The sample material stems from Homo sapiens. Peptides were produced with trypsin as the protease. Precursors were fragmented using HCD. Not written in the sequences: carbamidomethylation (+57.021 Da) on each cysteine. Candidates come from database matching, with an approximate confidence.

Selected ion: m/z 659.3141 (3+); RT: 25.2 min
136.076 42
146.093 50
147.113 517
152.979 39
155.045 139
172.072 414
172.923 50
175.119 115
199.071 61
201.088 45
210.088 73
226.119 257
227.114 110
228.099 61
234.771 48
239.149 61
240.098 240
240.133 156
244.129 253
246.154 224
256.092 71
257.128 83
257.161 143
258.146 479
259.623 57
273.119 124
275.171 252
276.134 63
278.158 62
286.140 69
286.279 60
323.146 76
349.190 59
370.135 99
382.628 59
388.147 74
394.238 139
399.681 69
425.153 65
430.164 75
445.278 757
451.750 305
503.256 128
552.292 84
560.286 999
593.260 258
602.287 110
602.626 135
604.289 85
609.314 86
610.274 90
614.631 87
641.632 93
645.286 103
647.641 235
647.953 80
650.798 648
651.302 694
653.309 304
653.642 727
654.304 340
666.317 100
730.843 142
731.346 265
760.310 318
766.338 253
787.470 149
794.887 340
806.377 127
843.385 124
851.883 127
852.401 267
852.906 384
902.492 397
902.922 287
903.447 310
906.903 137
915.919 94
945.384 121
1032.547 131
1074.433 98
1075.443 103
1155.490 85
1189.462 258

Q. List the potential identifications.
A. GNTDKEDNAEDKVDGLQK
Chance of being right: 99%

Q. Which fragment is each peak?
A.
147.11  y1+
155.05  b2-NH3+
172.07  b2+
201.09  internal AE
244.13  internal DK
256.09  b3-NH3+
257.16  y2-H2O+
258.15  y2-NH3+
273.12  b3+
275.17  y2+
286.14  internal DGL
323.15  b6++
370.14  b4-H2O+
388.15  b4+
394.24  y7++
445.28  y4+
451.75  y8++
602.29  y16+++
602.63  y16+++ iso1
645.29  b6+
653.31  precursor-H2O+++
653.64  precursor-NH3+++
666.32  y12++
730.84  y13++
760.31  b7+
766.34  b14++
787.47  y7+
794.89  y14++
852.40  y15++
852.91  y15++ iso1
902.49  y8+
902.92  y16++
906.90  b17-NH3++
945.38  b9+
1074.43  b10+
1075.44  b10+ iso1
1189.46  b11+